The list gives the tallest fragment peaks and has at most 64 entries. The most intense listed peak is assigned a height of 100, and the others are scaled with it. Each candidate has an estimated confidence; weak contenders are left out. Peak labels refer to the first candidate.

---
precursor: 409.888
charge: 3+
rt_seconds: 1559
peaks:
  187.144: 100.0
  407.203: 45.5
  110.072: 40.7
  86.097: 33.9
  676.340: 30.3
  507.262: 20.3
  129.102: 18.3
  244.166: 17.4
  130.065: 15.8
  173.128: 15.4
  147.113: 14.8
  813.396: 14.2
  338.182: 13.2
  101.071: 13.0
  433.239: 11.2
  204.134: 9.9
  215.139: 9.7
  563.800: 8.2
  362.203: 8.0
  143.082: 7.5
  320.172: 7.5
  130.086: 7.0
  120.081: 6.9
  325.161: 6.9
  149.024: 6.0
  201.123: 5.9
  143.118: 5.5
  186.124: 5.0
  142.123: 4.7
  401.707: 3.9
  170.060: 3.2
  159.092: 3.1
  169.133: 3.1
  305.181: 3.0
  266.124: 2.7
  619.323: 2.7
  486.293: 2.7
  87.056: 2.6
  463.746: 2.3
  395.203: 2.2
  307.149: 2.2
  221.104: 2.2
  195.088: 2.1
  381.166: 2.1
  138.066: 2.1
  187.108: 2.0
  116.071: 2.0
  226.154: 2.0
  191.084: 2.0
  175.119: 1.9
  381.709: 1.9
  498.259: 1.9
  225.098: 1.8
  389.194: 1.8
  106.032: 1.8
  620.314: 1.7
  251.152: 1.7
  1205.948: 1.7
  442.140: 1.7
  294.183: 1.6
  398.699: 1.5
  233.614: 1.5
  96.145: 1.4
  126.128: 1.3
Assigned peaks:
147.113 y1 +K
204.134 y2 +G
305.181 y3 +T
362.203 y4 +G
433.239 y5 +A
619.323 y6 +W
676.340 y7 +G
813.396 y8 +H
407.203 y8 2+
463.746 y9 2+ +L
507.262 y10 2+ +S
563.800 y11 2+ +L
215.139 b2 +TL
129.102 y1-H2O
130.086 y1-NH3
186.124 y2-H2O
187.108 y2-NH3
498.259 y10-H2O 2+
187.144 a2
173.128 int. LS-CO
195.088 int. HG
201.123 int. LS
251.152 int. LH
320.172 int. SLH-H2O
338.182 int. SLH
381.166 int. HGW
395.203 int. SLHG
86.097 imm(L/I)
110.072 imm(H)
159.092 imm(W)
Proposed peptide: TLSLHGWAGTGK - 0.99
Share of listed intensity explained: 76%
Source protein: Torsin-1B (TOR1B, O14657)
Location: 104-115
Organism: Homo sapiens
Precursor neutral mass: 1226.642 Da

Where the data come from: The analysed material came from Homo sapiens. The sample: run type: fraction series; strain: Hep3B; material: cells; health: hepatocellular carcinoma; method: Q Exactive, data-dependent LC-MS/MS; fraction: fraction 13. Fragmentation method: HCD.